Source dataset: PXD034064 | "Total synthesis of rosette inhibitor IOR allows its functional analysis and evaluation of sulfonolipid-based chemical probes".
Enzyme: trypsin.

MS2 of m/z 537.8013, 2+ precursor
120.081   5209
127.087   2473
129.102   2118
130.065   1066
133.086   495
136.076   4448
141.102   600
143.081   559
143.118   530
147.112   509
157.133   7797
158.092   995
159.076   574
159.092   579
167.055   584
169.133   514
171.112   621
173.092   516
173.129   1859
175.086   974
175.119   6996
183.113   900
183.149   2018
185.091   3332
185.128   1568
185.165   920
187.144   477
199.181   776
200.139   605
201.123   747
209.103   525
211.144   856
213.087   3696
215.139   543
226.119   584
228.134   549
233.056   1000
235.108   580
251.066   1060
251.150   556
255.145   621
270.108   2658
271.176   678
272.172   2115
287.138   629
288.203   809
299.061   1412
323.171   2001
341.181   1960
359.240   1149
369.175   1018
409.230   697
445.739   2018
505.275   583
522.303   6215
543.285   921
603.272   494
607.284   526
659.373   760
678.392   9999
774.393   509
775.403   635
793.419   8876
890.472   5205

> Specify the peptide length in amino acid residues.
10 residues long.

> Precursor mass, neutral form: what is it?
Neutral mass = 2 × (m/z − 1.00728) = 1073.588 Da.

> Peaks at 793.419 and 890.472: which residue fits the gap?
Observed difference: 97.053. Matching residue: proline (P). Residue mass: 97.053.

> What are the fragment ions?
175.119 y1 +R
288.203 y2 +L
359.240 y3 +A
522.303 y4 +Y
678.392 y6 +GV
793.419 y7 +D
890.472 y8 +P
445.739 y8++
185.128 b2 +AI
158.092 y1-NH3
271.176 y2-NH3
505.275 y4-NH3
775.403 y7-H2O
157.133 a2
183.149 internal IP-CO
185.091 internal PD-CO
211.144 internal IP
213.087 internal PD
235.108 internal YA
270.108 internal PDG
369.175 internal PDGV
603.272 internal PDGVYA
136.076 imm(Y)

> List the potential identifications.
AIPDGVYALR (99%)

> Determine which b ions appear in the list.
b2.